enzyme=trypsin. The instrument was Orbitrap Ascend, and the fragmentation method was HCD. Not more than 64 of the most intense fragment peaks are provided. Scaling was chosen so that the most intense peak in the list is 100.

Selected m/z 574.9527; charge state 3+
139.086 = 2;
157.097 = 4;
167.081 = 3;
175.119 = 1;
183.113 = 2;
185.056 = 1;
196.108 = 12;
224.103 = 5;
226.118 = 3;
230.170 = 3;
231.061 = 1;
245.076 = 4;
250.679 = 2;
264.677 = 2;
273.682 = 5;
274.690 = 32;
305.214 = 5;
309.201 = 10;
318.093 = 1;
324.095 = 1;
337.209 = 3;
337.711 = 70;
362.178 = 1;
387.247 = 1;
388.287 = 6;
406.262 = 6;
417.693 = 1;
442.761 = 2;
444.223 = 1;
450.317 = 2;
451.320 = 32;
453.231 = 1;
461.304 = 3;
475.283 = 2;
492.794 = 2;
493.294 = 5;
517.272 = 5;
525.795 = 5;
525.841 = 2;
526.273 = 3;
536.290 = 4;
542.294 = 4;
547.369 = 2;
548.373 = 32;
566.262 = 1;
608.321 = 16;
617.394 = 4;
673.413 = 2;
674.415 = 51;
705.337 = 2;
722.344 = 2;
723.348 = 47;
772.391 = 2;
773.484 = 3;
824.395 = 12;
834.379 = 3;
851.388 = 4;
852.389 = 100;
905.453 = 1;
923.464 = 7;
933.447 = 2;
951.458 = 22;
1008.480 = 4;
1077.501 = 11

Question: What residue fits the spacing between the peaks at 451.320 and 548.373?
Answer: The difference is 97.053, which corresponds to proline (P), residue mass 97.053.

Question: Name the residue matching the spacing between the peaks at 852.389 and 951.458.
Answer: The gap equals 99.069 and corresponds to valine (V), which has a residue mass of 99.068.

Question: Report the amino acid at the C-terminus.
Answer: K, that is, lysine.

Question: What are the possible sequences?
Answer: (+304.21)-TSDDEVGS(+79.97)PK(+304.21) [0.99]

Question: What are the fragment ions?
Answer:
- y1, 451.320
- y2, 548.373
- y2^2+, 274.690
- y4, 772.391
- b1, 406.262
- b2, 493.294
- b3, 608.321
- b4, 723.348
- b5, 852.389
- b6, 951.458
- b7, 1008.480
- y3-H3PO4, 617.394
- y3-H3PO4^2+, 309.201
- y4-H3PO4, 674.415
- y4-H3PO4^2+, 337.711
- y5-H3PO4, 773.484
- y5-H3PO4^2+, 387.247
- b2-H2O, 475.283
- b4-H2O, 705.337
- b5-H2O, 834.379
- b6-H2O, 933.447
- b8-H3PO4, 1077.501
- a5, 824.395
- a6, 923.464
- prec-H3PO4^3+, 542.294
- internal-VG, 157.097
- internal-DD, 231.061
- internal-DE, 245.076
- internal-SDD, 318.093
- internal-VGS(+79.97), 324.095
- tag ion, 305.214